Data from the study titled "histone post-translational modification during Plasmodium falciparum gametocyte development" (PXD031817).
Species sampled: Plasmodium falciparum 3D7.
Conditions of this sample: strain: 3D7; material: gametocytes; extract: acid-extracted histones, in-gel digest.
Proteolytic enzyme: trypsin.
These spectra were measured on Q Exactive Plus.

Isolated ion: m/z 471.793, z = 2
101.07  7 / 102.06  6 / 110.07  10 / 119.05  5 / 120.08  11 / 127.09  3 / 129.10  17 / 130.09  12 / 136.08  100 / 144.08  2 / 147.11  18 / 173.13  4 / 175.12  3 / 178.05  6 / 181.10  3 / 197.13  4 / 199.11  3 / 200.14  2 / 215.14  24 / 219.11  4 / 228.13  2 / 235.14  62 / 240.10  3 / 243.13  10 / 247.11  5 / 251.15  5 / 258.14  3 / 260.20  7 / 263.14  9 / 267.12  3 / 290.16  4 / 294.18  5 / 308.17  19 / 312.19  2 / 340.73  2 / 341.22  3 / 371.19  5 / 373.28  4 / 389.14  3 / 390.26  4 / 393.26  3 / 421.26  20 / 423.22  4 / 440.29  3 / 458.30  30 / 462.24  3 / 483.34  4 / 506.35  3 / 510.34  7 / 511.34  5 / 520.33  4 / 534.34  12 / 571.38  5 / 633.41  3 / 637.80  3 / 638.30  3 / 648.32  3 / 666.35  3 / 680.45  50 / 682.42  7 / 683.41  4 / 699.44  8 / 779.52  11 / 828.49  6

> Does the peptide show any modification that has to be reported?
No modification to report.

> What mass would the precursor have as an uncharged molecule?
Applying (m/z − 1.00728) × 2 yields 941.571 Da.

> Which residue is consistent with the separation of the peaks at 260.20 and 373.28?
Here the gap is 113.08, a match for leucine or isoleucine (L/I) with its residue mass of 113.08.

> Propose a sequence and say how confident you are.
YVGLHLLK, secure, 99%

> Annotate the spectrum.
147.11 -> y1 +K, 260.20 -> y2 +L, 373.28 -> y3 +L, 510.34 -> y4 +H, 680.45 -> y6 +GL, 340.73 -> y6++, 779.52 -> y7 +V, 390.26 -> y7++, 263.14 -> b2 +YV, 129.10 -> y1-H2O, 130.09 -> y1-NH3, 235.14 -> a2, 251.15 -> int(LH), 308.17 -> int(GLH), 421.26 -> int(GLHL), 110.07 -> immonium H, 136.08 -> immonium Y